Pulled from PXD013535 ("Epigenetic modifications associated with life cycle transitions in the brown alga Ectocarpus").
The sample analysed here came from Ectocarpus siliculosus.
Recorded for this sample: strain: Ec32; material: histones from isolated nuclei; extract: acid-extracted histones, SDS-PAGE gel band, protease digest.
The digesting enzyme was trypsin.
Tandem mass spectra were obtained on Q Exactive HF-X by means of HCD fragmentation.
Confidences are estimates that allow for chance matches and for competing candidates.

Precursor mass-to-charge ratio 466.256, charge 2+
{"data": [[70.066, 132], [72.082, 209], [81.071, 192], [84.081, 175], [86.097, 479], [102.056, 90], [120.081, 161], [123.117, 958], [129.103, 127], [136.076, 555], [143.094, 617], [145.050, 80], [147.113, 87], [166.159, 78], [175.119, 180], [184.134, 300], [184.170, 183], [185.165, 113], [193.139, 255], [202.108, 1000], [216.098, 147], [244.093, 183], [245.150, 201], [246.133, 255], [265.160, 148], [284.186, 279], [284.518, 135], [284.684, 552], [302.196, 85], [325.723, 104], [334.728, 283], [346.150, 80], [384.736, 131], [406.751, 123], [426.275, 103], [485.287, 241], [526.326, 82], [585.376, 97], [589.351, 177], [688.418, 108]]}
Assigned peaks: imm. V 72.082, imm. L/I 86.097, imm. E 102.056, y1 175.119, a2 216.098, b2 244.093, y5 589.351, y6 688.418
Peptide call: NEVAMVLR [strong, 90%]
Modified residues: none
Formula: C39H70N12O12S
Protein: Eukaryotic initiation factor 2 alpha subunit (EIF2alpha, D7FRM5)
Location: 83-90
Species: Ectocarpus siliculosus
Measured neutral mass: 930.497 Da